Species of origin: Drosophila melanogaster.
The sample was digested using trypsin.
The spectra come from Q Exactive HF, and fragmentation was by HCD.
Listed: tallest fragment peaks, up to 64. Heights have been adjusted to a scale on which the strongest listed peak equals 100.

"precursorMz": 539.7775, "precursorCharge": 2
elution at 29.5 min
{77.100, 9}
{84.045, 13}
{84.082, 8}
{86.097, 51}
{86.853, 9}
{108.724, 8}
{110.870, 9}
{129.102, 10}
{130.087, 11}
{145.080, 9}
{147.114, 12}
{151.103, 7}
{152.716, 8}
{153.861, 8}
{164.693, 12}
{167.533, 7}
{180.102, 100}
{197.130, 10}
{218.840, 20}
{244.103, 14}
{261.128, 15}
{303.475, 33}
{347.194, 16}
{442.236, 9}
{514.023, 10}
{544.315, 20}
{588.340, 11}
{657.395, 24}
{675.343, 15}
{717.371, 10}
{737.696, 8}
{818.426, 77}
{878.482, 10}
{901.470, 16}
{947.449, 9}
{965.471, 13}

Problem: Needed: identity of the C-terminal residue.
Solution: K (lysine).

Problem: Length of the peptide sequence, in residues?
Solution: Residues: 9.

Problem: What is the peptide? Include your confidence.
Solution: LM(+15.99)TEQLAEK
Chance of being right: 99%

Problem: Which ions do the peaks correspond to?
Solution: 84.045 is imm. E-H2O, 84.082 is imm. K-NH3, 86.097 is imm. L/I, 129.102 is y1-H2O+, 130.087 is y1-NH3+, 147.114 is y1+, 197.130 is b2-CH4SO+, 261.128 is b2+, 347.194 is y3+, 588.340 is y5+, 717.371 is y6+, 818.426 is y7+, 901.470 is y8-CH4SO+, 947.449 is y8-H2O+, 965.471 is y8+